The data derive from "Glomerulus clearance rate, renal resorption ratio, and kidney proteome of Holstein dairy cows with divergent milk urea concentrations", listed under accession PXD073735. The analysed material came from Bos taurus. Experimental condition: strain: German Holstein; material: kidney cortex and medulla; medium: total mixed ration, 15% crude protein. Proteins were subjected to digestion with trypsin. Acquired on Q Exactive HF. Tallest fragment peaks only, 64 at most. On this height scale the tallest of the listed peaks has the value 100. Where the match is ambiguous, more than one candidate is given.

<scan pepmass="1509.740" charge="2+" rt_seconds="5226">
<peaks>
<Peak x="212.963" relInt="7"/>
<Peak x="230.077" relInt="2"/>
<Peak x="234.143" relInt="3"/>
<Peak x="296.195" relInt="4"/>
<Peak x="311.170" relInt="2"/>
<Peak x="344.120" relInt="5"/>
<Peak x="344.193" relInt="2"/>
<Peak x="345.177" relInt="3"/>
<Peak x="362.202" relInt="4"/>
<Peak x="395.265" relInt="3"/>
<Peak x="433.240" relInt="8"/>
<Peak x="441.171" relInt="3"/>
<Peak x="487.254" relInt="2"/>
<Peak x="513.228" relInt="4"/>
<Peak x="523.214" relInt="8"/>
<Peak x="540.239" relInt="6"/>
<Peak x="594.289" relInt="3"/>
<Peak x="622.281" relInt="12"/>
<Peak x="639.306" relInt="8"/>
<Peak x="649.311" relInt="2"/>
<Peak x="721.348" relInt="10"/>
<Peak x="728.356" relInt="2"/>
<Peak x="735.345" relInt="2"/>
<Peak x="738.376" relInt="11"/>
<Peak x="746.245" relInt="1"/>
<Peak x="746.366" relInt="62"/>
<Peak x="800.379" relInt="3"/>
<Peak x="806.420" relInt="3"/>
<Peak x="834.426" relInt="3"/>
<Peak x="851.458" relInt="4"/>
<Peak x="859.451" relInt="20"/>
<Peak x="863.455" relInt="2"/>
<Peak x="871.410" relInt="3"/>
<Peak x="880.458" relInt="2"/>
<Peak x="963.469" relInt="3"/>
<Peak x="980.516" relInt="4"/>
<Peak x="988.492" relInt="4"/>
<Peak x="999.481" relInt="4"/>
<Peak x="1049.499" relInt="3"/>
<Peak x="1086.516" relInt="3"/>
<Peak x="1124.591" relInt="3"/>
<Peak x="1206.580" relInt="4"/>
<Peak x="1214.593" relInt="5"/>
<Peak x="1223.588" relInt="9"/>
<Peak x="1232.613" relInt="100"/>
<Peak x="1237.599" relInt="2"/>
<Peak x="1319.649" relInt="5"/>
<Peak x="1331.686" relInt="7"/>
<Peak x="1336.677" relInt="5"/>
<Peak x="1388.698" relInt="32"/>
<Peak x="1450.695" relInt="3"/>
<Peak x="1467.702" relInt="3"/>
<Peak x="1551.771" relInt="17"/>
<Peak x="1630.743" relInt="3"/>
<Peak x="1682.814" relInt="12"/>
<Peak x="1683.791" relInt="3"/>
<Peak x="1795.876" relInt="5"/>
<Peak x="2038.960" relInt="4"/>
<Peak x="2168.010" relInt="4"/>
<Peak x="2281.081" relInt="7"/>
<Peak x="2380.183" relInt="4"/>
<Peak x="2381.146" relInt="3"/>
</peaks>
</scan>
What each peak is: 234.143 y2 +SK, 362.202 y3 +Q, 433.240 y4 +A, 649.311 y6 +SE, 746.366 y7 +P, 859.451 y8 +L, 988.492 y9 +E, 1232.613 y11 +PF, 1331.686 y12 +V, 1388.698 y13 +G, 1551.771 y14 +Y, 1682.814 y15 +M, 1795.876 y16 +L, 2038.960 y18 +NE, 2168.010 y19 +E, 2281.081 y20 +L, 2380.183 y21 +V, 230.077 b2 +DN, 344.120 b3 +N, 441.171 b4 +P, 540.239 b5 +V, 639.306 b6 +V, 738.376 b7 +V, 851.458 b8 +L, 980.516 b9 +E, 1223.588 b11 +NE, 1336.677 b12 +L, 1467.702 b13 +M, 344.193 y3-18, 345.177 y3-17, 728.356 y7-18, 1214.593 y11-18, 523.214 b5-17, 622.281 b6-17, 721.348 b7-17, 834.426 b8-17, 963.469 b9-17, 1206.580 b11-17, 1319.649 b12-17, 1450.695 b13-17, 296.195 internal PVV, 311.170 internal NPV, 395.265 internal PVVV, 487.254 internal PFEL, 513.228 internal PSEAQ
Ranked matches:
  DNNPVVVLENELMYGVPFELPSEAQSK (confidence 98%)
Theoretical neutral mass: 3017.4692 Da
Bonds covered: 21 of 26
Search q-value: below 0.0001
Source protein: Pyruvate dehydrogenase E1 component subunit beta, mitochondrial (PDHB, P11966)
Position in protein: 193-219
Organism: Bos taurus
Precursor neutral mass: 3017.465 Da
Order not shown by the fragments: D1-N2, N10-E11, P17-F18, S22-E23, S26-K27